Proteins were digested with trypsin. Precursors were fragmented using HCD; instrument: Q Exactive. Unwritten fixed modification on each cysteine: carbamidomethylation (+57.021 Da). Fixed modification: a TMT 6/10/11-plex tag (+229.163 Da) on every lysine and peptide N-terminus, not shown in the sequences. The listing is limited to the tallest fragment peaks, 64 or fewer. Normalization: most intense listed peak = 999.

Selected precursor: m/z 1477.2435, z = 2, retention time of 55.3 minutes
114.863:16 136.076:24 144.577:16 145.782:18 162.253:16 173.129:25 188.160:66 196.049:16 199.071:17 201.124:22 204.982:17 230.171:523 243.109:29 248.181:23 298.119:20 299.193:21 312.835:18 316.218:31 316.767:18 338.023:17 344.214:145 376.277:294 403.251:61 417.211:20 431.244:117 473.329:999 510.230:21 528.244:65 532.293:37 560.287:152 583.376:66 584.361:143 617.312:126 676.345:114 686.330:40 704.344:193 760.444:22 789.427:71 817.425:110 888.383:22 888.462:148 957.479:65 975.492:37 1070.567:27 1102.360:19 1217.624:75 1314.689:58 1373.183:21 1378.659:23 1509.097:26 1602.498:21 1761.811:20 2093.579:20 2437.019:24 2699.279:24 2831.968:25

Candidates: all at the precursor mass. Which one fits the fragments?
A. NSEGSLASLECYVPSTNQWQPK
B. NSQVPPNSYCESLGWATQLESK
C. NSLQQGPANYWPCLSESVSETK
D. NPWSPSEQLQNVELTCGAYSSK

Option A, NSEGSLASLECYVPSTNQWQPK. Matches (b and y ions) = 12 for A, 4 for B, 3 for C and 2 for D.

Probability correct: 99%
Labelled peaks: 473.329 [y2+], 230.171 [whole tag], 376.277 [y1+], 704.344 [b5+], 560.287 [b3+], 888.462 [b7+], 344.214 [b1+], 584.361 [y3-NH3+], 617.312 [b4+], 431.244 [b2+], 676.345 [a5+], 817.425 [b6+], 1217.624 [b10+], 789.427 [a6+], 583.376 [y3-H2O+], 957.479 [b8-H2O+], 528.244 [internal-PSTNQ], 403.251 [a2+], 1314.689 [y9+], 686.330 [b5-H2O+], 975.492 [b8+], 532.293 [a3+], 316.218 [a1+], 243.109 [internal-NQ], 1070.567 [b9-H2O+], 173.129 [internal-SL-CO], 136.076 [immonium Y], 201.124 [internal-SL]